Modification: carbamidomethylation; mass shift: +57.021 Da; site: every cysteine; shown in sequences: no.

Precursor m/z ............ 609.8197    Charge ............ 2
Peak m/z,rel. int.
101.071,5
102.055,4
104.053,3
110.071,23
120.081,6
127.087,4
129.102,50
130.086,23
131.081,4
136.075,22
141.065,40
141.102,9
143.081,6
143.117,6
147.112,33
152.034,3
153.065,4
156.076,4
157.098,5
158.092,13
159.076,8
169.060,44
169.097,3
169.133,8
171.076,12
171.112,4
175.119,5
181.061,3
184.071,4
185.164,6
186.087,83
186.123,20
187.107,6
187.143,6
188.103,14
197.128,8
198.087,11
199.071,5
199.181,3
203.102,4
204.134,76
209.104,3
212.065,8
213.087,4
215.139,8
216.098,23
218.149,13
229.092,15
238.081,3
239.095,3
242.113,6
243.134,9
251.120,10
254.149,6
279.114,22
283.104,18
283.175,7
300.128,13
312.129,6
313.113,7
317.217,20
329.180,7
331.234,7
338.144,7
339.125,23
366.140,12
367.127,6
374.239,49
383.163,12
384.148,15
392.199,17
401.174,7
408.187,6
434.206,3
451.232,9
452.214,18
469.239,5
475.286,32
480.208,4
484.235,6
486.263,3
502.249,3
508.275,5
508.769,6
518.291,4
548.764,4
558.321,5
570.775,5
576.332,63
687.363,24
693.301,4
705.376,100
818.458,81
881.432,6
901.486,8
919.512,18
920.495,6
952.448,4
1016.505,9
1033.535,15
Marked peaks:
mz,ion
147.112,y1 +K
204.134,y2 +G
317.217,y3 +L
374.239,y4 +G
475.286,y5 +T
576.332,y6 +T
705.376,y7 +E
818.458,y8 +L
919.512,y9 +T
186.087,b2 +AN
300.128,b3 +N
401.174,b4 +T
129.102,y1-H2O
130.086,y1-NH3
186.123,y2-H2O
187.107,y2-NH3
558.321,y6-H2O
687.363,y7-H2O
508.275,y10-H2O^2+
508.769,y10-NH3^2+
169.060,b2-NH3
283.104,b3-NH3
383.163,b4-H2O
384.148,b4-NH3
158.092,a2
131.081,int. TG-CO
141.065,int. TG-H2O
143.117,int. GL-CO
159.076,int. TG
171.112,int. GL
187.143,int. TL-CO
188.103,int. NT-CO
197.128,int. TL-H2O
198.087,int. NT-H2O
203.102,int. TT
215.139,int. TL
216.098,int. NT
229.092,int. NN
243.134,int. LE
329.180,int. NTL
102.055,imm. E
Ranked matches: {"ANNTLETTGLGK": 0.99}
Modified residues: none
Chemical formula: C50H87N15O20
Mass error: -0.3 ppm
Cleavages seen: 10 of 11
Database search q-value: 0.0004

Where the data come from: Protease used: trypsin. Spectra were acquired on Q Exactive. Peaks come from MaxQuant's processed lists, in which most multiply charged fragments are given as 1+.